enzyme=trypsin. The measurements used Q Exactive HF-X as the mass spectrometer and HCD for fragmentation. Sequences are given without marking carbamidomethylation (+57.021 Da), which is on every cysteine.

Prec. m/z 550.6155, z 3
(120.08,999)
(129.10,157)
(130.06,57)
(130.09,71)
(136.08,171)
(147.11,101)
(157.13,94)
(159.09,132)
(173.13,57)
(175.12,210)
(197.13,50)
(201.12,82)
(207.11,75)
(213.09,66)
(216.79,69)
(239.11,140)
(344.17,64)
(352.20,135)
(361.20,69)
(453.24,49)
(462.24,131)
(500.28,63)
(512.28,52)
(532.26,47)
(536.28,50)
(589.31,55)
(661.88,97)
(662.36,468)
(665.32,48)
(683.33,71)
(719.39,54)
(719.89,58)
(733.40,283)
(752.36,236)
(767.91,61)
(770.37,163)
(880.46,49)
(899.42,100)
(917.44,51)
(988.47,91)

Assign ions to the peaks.
120.08 = imm F; 159.09 = imm W; 173.13 = internal LS-CO; 175.12 = y1; 201.12 = internal LS; 239.11 = b2; 344.17 = y2-NH3; 352.20 = b3; 361.20 = y2; 453.24 = b4; 462.24 = y3; 532.26 = y4-NH3; 536.28 = b5-H2O; 662.36 = y5; 665.32 = b6-H2O; 683.33 = b6; 733.40 = y6; 752.36 = b7-H2O; 770.37 = b7; 880.46 = y7; 899.42 = b8-H2O; 917.44 = b8; 988.47 = b9

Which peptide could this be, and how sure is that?
THLTTESFALSTWR [0.99]